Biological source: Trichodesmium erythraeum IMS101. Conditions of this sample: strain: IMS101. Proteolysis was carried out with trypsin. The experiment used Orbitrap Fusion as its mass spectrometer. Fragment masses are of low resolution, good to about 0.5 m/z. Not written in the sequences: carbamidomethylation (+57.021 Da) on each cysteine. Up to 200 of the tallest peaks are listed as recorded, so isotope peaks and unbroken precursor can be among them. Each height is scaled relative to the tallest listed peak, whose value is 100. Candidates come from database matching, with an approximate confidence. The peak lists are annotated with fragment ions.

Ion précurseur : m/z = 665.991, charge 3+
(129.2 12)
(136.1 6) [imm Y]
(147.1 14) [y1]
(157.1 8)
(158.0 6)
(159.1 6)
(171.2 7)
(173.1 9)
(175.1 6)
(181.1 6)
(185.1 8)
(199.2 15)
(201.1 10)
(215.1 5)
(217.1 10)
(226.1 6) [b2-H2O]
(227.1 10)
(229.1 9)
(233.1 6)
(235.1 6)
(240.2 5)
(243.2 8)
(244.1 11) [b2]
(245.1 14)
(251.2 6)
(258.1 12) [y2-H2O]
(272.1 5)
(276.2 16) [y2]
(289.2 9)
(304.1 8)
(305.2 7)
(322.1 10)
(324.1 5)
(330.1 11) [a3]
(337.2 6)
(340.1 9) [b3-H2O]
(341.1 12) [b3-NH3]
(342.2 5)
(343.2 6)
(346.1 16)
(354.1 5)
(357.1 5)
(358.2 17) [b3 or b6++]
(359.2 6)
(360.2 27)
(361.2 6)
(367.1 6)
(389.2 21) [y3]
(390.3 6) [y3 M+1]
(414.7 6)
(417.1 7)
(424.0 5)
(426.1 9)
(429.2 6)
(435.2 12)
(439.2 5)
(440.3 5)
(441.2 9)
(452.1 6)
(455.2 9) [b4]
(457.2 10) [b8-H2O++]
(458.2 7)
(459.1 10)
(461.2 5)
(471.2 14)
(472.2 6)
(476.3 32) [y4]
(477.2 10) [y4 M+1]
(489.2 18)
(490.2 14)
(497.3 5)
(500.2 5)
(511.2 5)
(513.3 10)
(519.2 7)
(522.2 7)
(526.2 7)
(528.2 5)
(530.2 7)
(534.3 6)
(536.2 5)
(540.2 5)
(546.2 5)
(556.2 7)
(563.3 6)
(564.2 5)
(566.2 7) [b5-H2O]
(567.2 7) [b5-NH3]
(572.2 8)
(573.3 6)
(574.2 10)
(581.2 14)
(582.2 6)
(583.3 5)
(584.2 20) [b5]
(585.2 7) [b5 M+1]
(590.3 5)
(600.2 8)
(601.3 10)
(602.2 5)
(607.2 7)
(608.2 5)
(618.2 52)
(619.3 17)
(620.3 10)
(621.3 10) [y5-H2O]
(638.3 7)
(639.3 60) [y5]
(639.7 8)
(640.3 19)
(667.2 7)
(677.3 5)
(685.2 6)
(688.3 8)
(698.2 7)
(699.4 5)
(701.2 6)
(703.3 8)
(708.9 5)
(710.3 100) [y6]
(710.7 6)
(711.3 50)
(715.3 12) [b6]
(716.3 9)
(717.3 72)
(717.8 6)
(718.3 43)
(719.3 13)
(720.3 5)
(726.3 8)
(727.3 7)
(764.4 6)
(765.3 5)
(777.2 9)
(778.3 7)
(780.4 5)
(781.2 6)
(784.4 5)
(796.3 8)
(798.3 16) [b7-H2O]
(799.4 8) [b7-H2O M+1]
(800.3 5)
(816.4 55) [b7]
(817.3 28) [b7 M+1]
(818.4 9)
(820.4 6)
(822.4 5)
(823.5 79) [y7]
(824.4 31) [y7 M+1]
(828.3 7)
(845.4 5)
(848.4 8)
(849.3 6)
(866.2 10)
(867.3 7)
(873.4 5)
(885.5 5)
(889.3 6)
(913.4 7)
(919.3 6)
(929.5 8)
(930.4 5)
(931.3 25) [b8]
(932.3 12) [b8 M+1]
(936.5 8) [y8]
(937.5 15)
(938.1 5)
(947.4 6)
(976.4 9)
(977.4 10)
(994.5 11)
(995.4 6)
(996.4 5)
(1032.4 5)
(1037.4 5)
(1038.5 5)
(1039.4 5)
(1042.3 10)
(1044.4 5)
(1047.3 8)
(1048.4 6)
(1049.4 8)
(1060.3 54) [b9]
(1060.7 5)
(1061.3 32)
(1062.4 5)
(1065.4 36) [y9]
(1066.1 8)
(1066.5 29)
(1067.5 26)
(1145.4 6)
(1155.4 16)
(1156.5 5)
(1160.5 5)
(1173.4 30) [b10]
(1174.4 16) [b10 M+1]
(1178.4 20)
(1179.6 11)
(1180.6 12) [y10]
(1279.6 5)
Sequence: KDNPEMTDELLAYSLEK
Match probability: 99%
Calculated monoisotopic mass: 1994.9507 Da
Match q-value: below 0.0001
Protein: Putative secreted protein (Tery_0706, Q118D4)
Protein's organism: Trichodesmium erythraeum
Precursor neutral mass: 1994.951 Da
Order taken from the database: K1-D2, N3-P4